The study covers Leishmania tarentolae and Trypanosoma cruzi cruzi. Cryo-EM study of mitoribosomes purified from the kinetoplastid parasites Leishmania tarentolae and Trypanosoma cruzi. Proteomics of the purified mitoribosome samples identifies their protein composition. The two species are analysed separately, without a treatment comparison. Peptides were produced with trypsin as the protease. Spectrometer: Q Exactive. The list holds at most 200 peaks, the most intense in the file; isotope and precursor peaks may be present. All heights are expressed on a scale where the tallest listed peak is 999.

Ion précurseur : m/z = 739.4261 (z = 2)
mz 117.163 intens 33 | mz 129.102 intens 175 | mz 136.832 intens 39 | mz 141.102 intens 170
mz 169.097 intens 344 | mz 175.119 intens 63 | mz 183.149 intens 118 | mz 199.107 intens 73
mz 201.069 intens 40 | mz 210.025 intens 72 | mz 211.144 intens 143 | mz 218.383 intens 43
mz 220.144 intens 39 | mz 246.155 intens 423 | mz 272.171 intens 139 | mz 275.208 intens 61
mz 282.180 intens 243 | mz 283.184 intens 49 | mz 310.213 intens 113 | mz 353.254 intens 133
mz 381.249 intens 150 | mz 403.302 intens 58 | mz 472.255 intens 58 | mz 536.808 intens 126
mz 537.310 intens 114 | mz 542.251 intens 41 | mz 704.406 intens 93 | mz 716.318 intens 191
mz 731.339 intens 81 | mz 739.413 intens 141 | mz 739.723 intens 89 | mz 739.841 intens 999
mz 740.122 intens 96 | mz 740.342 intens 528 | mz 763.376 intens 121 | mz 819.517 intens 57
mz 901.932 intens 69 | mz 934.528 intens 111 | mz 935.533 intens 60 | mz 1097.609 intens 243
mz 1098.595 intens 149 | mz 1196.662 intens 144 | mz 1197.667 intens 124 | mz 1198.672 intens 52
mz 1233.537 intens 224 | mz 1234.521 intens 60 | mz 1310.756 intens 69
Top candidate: APIVYDATMLKKK, 99%
Theoretical neutral mass: 1476.8374 Da
Bonds covered: 7 of 12
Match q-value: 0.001
Neutral mass: 1476.838 Da
Order not shown by the fragments: A1-P2, A7-L10
Assigned peaks:
129.10 y(1)-H2O
141.10 a(2)
169.10 b(2)
275.21 y(2)
282.18 b(3)
283.18 b(3) isotope
310.21 internal PIV
353.25 a(4)
381.25 b(4)
403.30 y(3)
819.52 y(7)
934.53 y(8)
935.53 y(8) isotope
1097.61 y(9)
1196.66 y(10)
1197.67 y(10) isotope
1198.67 y(10) 2nd isotope